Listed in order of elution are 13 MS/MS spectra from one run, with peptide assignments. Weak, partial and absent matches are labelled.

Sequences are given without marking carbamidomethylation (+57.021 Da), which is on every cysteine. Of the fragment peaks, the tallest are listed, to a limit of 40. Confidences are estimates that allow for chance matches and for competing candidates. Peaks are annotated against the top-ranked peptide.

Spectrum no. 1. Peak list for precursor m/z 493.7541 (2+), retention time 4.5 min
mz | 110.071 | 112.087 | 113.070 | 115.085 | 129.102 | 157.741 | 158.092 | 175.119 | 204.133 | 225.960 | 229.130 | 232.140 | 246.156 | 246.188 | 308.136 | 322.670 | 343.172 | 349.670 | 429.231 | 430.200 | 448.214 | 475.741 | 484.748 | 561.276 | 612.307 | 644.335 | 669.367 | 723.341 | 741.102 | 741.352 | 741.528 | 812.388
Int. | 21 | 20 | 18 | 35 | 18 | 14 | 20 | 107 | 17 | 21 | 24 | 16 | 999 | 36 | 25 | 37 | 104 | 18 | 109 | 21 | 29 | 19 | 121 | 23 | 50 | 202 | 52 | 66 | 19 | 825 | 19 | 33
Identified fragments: imm R-NH3 (112.087), y1-NH3 (158.092), y1 (175.119), y2-NH3 (229.130), y2 (246.156), y6^2 (322.670), b3 (343.172), y8^2 (429.231), y4-H2O (430.200), y4 (448.214), precursor-H2O^2 (484.748), y6 (644.335), b7-H2O (723.341), b7 (741.352), b8 (812.388)
Sequence: EGRPVSDAR
Conf.: probable, 85%
Other possibilities: none close

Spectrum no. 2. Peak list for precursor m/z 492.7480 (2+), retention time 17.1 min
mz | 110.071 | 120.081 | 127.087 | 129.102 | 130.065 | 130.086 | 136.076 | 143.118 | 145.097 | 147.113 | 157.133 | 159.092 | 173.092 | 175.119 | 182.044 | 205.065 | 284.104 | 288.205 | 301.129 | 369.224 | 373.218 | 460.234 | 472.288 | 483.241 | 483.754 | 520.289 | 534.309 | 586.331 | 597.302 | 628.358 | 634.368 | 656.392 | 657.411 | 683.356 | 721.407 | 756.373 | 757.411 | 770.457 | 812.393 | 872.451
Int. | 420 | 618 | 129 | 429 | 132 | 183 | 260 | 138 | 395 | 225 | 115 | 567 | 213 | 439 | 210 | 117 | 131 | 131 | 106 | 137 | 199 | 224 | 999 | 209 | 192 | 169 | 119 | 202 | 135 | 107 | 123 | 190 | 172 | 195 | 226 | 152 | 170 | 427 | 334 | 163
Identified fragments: imm F (120.081), imm Y (136.076), a2 (145.097), b2 (173.092), y1 (175.119), y3 (373.218), y4 (520.289), y5 (683.356), y6 (812.393)
Sequence: TAEYFPTR
Conf.: likely, 75%
Other possibilities: none close

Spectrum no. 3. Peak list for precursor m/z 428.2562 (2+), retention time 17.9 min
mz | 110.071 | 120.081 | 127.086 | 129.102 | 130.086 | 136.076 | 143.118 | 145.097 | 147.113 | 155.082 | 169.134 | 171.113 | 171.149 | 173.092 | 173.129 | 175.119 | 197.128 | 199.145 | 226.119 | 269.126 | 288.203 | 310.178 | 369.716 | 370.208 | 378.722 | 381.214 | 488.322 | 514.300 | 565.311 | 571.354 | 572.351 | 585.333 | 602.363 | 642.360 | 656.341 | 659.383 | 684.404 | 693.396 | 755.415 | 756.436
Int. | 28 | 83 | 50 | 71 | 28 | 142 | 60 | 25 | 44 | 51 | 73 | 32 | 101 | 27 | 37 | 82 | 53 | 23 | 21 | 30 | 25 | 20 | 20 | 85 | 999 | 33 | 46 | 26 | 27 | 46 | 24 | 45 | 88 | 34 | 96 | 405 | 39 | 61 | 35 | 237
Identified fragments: PG-CO internal (127.086), PG internal (155.082), a2 (169.134), y1 (175.119), b2 (197.128), PGN internal (269.126), y2 (288.203), y7-H2O^2 (369.716), y7-NH3^2 (370.208), y7^2 (378.722), y4 (488.322), y5-NH3 (585.333), y5 (602.363), y6-NH3 (642.360), y6 (659.383), y7 (756.436)
Sequence: VPGNSLLR
Conf.: probable, 95%
Other possibilities: none close

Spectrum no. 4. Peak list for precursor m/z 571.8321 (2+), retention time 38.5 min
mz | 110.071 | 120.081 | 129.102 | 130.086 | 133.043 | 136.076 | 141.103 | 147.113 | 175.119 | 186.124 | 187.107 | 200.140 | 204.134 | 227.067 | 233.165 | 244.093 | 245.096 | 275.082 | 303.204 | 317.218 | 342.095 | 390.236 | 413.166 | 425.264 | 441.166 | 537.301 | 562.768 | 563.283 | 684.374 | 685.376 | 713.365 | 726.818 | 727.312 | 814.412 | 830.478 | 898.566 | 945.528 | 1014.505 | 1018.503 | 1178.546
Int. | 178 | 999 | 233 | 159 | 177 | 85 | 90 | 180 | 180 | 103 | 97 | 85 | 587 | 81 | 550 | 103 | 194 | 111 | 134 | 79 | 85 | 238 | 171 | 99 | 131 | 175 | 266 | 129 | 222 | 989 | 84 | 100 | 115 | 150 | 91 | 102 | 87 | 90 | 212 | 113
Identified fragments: -
Sequence: unknown

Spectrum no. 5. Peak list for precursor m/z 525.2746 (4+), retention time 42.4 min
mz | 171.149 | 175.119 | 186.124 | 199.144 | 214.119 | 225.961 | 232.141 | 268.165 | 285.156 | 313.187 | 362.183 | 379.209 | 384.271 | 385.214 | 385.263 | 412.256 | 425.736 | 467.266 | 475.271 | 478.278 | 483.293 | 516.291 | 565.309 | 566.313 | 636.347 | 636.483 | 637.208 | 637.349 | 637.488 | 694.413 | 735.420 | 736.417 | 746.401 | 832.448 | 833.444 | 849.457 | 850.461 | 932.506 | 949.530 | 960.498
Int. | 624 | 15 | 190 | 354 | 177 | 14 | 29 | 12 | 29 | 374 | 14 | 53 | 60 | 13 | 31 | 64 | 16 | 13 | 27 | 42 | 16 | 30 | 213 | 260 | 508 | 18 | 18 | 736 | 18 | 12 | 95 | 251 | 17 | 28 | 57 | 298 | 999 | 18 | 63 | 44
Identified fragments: -
Sequence: no peptide assigned
Seems to contain ions of: VVNVASVFGR, charge 2, m/z 524.30; its peaks: y1 (175.119), b2 (199.144), y2 (232.141), b3 (313.187), y3 (379.209), b4 (412.256), y4 (478.278), b5 (483.293), y5 (565.309), y6 (636.347), y7 (735.420), y8 (849.457)

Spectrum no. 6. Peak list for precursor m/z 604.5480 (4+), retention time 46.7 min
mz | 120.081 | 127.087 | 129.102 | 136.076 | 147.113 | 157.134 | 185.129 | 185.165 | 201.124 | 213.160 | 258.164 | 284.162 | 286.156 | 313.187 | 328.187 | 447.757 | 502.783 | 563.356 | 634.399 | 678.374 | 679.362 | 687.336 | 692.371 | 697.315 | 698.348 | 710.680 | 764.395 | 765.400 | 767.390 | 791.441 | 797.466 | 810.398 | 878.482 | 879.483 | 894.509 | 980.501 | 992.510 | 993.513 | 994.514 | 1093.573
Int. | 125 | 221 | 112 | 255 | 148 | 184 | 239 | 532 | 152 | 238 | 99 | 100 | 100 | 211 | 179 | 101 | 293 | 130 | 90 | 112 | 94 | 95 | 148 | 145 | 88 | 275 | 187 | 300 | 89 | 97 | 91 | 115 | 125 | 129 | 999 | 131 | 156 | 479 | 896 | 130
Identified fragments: -
Sequence: no reliable match

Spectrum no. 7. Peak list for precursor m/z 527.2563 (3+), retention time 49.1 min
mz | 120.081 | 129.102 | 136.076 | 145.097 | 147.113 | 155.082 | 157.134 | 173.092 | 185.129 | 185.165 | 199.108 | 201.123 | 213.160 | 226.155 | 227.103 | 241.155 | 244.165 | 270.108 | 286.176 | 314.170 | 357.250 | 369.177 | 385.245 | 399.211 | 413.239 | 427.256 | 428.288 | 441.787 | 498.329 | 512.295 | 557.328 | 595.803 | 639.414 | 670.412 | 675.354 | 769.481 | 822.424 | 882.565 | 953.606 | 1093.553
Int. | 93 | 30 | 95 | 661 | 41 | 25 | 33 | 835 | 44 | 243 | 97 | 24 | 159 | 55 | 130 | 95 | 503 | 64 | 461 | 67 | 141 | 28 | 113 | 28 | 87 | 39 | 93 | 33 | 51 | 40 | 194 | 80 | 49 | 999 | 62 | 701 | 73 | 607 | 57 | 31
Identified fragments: -
Sequence: unassigned
Seems to contain ions of: TALVLEALPK, charge 2, m/z 527.83; its peaks: y1 (147.113), b2 (173.092), y2 (244.165), b3 (286.176), y3 (357.250), b4 (385.245), y4 (428.288), b5 (498.329), y5 (557.328), y6 (670.412), y7 (769.481), y8 (882.565), y9 (953.606)

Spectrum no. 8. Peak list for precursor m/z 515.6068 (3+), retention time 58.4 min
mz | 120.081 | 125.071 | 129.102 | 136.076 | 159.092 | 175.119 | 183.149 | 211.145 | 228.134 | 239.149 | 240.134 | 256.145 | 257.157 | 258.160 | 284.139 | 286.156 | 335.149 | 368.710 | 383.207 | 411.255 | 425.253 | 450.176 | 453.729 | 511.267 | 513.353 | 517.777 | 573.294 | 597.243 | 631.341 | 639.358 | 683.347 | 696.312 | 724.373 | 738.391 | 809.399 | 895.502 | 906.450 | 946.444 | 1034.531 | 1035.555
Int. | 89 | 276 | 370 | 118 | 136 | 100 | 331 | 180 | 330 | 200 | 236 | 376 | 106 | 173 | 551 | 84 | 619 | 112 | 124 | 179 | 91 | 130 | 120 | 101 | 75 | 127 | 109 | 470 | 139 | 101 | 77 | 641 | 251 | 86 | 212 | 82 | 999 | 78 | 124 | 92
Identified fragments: -
Sequence: not identified

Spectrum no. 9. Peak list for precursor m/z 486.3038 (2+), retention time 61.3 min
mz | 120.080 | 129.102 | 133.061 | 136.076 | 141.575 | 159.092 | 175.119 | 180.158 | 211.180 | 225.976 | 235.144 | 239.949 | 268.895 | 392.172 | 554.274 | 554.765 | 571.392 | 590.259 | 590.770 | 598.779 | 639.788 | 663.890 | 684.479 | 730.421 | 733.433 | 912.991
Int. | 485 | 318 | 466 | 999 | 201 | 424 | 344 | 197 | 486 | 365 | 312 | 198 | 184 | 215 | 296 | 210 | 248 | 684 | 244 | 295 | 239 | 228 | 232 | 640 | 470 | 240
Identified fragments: -
Sequence: none found

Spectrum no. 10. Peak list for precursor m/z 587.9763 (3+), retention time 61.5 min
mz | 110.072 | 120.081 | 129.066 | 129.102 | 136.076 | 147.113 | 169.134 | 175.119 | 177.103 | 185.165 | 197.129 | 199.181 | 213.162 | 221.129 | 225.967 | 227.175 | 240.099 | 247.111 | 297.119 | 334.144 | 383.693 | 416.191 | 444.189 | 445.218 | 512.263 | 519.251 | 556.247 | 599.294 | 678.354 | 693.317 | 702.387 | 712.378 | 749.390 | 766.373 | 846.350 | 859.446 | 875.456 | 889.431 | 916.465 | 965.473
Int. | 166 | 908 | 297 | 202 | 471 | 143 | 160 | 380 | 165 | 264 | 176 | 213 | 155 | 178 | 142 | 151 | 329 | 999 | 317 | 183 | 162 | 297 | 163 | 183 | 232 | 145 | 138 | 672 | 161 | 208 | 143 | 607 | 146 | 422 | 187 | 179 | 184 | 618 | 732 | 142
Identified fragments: -
Sequence: unidentified

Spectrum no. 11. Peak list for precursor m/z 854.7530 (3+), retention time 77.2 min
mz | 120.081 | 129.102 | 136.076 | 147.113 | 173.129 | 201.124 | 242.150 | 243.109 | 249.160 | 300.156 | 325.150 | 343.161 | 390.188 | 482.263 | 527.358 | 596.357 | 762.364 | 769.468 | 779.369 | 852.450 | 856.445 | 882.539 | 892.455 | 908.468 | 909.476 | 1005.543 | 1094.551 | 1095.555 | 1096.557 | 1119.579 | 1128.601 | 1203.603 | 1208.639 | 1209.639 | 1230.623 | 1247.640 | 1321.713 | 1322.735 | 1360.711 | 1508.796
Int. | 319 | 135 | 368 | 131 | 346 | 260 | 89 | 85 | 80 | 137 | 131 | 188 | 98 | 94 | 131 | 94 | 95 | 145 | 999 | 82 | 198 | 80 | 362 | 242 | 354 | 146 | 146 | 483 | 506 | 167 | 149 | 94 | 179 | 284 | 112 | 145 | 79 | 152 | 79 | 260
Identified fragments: imm F (120.081), y1-H2O (129.102), imm Y (136.076), y1 (147.113), y2-NH3 (201.124), y5 (527.358), y7 (769.468), y8 (882.539), y10 (1128.601)
Sequence: CTFIYGTPTMYVDMINQPVLAK
Conf.: possible, 60%
Other possibilities: none close

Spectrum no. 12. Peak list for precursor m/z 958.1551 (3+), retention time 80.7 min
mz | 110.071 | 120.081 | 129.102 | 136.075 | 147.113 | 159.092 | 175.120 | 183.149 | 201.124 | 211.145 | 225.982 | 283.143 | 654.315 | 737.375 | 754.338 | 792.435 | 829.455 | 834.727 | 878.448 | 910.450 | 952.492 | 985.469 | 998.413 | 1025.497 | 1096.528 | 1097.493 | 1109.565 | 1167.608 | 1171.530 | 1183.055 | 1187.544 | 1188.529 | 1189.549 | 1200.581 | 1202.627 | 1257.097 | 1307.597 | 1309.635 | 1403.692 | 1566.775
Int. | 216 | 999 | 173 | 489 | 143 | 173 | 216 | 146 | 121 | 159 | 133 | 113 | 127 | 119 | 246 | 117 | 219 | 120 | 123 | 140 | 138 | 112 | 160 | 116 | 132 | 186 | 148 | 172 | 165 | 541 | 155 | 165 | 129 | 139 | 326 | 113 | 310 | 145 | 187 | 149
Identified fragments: -
Sequence: no reliable match

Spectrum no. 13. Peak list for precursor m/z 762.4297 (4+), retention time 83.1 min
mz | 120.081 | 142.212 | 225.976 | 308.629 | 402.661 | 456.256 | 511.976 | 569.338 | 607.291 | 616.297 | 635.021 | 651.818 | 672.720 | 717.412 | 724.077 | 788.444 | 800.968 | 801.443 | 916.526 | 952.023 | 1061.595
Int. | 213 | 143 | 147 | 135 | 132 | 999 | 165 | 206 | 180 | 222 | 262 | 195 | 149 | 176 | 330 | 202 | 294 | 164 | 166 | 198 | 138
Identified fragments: imm F (120.081), b17^3 (635.021), b18^3 (672.720), y6 (717.412), y7 (788.444), b16^2 (916.526), b17^2 (952.023)
Sequence: LRPDILVIHGDRFDALALATAAALMNIR
Conf.: possible, 60%
Other possibilities: none close

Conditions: The sample derives from Scophthalmus maximus. Liver homogenised in sucrose buffer, lipid droplets purified by ultracentrifugation and washing, proteins extracted; 4D label-free LC-MS/MS on Q Exactive HF. Conditions of this sample: material: liver lipid droplets; time: 48 hours post-injection; treatment: PBS injection (control). Protease used: trypsin. Instrument: Q Exactive HF, HCD.